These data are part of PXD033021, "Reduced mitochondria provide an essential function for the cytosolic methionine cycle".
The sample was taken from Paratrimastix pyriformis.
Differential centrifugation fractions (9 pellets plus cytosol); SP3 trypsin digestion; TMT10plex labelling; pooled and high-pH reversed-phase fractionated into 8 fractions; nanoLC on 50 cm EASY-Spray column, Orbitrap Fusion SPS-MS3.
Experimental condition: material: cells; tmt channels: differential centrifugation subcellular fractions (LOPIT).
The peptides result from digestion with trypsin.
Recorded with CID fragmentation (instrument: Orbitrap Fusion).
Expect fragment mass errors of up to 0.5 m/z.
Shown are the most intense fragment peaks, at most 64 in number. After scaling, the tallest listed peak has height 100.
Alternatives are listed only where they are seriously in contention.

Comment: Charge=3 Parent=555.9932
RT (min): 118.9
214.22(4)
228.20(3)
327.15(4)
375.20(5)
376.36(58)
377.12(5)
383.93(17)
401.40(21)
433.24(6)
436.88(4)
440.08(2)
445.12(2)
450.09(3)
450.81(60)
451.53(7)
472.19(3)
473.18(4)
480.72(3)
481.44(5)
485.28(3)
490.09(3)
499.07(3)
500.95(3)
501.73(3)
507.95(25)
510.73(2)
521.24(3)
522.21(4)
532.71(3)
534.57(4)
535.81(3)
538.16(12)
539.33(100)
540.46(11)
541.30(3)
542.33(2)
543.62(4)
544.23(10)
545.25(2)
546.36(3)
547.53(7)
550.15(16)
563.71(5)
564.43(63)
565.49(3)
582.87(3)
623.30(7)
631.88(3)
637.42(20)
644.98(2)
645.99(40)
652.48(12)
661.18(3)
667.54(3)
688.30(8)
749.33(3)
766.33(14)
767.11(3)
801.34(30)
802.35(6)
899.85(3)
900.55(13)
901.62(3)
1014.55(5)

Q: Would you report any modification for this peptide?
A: Yes, it is modified: a TMT 6/10/11-plex tag on the N-terminus and a TMT 6/10/11-plex tag on K10.

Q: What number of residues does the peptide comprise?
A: Length: 10 residues.

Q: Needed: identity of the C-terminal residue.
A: That is lysine (K).

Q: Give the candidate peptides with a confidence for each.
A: (tmt)-MTPELVNLYK(tmt) (prob. 99%)

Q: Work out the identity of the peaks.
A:
376.36,y1
383.93,y4++
401.40,b5++
433.24,y5++
450.81,b6++
507.95,b7++
539.33,y2
540.46,y2 iso1
550.15,precursor-H2O+++
564.43,b8++
645.99,b9++
652.48,y3
688.30,b4
766.33,y4
801.34,b5
802.35,b5 iso1
900.55,b6
901.62,b6 iso1
1014.55,b7

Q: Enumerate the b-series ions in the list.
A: b4, b5, b6, b7, b8 and b9.